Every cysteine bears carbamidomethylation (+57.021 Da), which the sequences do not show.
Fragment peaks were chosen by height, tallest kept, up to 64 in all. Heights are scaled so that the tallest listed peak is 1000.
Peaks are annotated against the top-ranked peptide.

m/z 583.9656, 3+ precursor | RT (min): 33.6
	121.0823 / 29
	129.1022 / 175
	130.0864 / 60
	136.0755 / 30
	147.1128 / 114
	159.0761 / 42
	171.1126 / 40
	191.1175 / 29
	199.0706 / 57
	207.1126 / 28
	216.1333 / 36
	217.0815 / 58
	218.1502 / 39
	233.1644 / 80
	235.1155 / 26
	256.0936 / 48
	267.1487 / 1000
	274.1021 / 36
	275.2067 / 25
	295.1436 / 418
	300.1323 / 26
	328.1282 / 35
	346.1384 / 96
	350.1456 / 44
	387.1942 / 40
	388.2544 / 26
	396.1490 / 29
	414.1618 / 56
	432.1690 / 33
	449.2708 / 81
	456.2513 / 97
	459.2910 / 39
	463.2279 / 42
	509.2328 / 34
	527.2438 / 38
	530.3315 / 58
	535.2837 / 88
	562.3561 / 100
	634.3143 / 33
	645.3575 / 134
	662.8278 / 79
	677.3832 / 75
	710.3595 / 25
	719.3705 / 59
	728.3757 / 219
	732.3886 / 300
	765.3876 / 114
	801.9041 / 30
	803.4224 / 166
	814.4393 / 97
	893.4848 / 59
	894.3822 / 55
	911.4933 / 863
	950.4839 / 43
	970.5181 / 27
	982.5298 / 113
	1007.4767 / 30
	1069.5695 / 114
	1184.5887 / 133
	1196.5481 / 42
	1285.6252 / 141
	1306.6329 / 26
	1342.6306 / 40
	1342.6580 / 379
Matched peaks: {"147.1128": "y1 +K", "275.2067": "y2 +K", "449.2708": "y4 +SS", "562.3561": "y5 +I", "677.3832": "y6 +D", "814.4393": "y7 +H", "911.4933": "y8 +P", "456.2513": "y8²⁺", "982.5298": "y9 +A", "1069.5695": "y10 +S", "535.2837": "y10²⁺", "1184.5887": "y11 +D", "1285.6252": "y12 +T", "1342.6580": "y13 +G", "728.3757": "y14²⁺ +L", "801.9041": "y15²⁺ +F", "295.1436": "b2 +FF", "129.1022": "y1-H2O", "130.0864": "y1-NH3", "216.1333": "y4-H2O²⁺", "893.4848": "y8-H2O", "634.3143": "y12-H2O²⁺", "662.8278": "y13-H2O²⁺", "719.3705": "y14-H2O²⁺", "267.1487": "a2", "159.0761": "internal GT", "171.1126": "internal LG", "199.0706": "internal TD-H2O", "217.0815": "internal TD", "256.0936": "internal GTD-H2O", "274.1021": "internal GTD", "350.1456": "internal PHD", "463.2279": "internal PHDI"}
Peptide call: FFLGTDSAPHDISSKK
Confidence in the match: very high
Calculated mass: 1748.8733 Da
Error: +0.9 ppm
From protein: dihydroorotase (SMACR_05564, A0A8S8ZXF4)
Order not shown by the fragments: none

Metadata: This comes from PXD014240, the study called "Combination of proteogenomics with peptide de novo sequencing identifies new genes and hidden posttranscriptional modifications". The material is from Sordaria macrospora. Conditions of this sample: strain: R19027 (wild type); genotype: wild type; genome: PRJNA391581; material: mycelium; time: 7 days; medium: BMM liquid medium; method: trypsin digestion, pH 8. Digested with trypsin.